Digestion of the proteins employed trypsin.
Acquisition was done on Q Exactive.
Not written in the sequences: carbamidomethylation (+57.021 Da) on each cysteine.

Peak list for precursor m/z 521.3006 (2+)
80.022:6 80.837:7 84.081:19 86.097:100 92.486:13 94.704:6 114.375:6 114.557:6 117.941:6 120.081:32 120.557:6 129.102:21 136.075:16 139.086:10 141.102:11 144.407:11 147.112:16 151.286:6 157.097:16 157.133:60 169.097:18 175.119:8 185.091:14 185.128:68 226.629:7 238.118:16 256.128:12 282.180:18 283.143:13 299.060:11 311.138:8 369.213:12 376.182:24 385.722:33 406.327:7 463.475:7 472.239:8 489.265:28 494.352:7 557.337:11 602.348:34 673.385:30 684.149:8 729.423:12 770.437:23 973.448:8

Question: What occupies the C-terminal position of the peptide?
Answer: Lysine (K).

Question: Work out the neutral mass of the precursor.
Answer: With 1.00728 as the proton mass, (m/z − 1.00728) × 2 = 1040.587 Da.

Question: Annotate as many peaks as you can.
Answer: y1 147.112 | y3 376.182 | y4 489.265 | y5 602.348 | y6 673.385 | y7 770.437 | y7^2 385.722 | b2 185.128 | b4 369.213 | y1-H2O 129.102 | y4-NH3 472.239 | a2 157.133 | int. PA-CO 141.102 | int. SP-CO 157.097 | int. PA 169.097 | int. SP 185.091 | int. ASP-H2O 238.118 | int. ASP 256.128 | int. PAI 282.180 | Imm-K-NH3 84.081 | Imm-L/I 86.097

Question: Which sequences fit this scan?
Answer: LASPAILNDK
Match confidence: 0.99

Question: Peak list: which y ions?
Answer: y1, y3, y4, y5, y6 and y7.